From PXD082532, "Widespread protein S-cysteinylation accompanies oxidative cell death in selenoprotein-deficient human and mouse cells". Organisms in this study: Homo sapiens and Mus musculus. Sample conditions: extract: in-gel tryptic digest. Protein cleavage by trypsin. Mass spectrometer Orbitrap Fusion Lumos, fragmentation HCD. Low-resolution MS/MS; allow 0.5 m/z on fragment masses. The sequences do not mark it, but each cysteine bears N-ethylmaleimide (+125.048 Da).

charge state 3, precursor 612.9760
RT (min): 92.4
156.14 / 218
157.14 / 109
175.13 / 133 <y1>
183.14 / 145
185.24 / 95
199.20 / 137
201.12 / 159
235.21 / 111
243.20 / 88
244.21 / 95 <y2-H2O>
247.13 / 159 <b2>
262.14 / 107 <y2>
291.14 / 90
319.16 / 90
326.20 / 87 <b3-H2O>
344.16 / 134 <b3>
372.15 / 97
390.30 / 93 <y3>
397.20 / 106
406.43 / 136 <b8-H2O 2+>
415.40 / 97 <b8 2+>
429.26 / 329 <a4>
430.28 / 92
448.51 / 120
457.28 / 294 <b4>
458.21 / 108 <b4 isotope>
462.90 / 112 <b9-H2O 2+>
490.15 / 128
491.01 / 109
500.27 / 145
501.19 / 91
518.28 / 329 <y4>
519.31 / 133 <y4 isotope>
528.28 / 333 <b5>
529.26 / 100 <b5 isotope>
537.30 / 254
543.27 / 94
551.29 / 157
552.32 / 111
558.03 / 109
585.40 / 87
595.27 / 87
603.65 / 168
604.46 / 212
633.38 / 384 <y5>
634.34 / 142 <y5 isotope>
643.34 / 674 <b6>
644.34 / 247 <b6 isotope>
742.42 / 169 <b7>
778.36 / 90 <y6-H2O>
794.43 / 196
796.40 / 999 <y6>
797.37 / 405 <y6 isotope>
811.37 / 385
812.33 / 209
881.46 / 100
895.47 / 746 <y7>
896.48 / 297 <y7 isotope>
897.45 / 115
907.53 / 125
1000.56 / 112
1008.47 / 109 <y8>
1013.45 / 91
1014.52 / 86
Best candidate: [+26.0157]-YGPIADVSIVYDQQSR, highly likely
Monoisotopic mass: 1835.9054 Da
Precursor mass error: +0.4 ppm
Explained intensity: 59%
Bond coverage: 14 of 15
Measured neutral mass: 1835.906 Da
Order not shown by the fragments: Y1-G2